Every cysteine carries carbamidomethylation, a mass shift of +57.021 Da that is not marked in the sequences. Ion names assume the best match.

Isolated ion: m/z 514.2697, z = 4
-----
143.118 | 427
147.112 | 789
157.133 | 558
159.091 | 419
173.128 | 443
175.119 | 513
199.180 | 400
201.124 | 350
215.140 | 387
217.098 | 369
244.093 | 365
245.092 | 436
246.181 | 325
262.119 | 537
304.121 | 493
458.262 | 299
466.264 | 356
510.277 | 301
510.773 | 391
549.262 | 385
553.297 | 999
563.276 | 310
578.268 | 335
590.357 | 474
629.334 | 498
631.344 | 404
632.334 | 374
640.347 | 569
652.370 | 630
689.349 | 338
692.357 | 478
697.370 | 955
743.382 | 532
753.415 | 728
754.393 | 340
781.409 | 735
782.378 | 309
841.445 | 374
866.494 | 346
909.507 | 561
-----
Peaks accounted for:
  147.112 y1 +K
  590.357 y5
  753.415 y6 +Y
  866.494 y7 +I
  458.262 b4
Possible identities:
1) TDKLPGM(ox)QATEIYDSIKK, probability 0.90
Modifications: oxidation on M7 | Calculated mass: 2053.0402 Da | Precursor mass error: +4.6 ppm | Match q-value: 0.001 | Order not shown by the fragments: T1-L4, P5-E11, D14-K17

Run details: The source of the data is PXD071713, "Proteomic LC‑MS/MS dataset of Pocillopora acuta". The sample originates from Pocillopora acuta. Conditions of this sample: material: whole larvae (pool of 10); time: planula larva. Digest: trypsin. Measured on Q Exactive HF (HCD).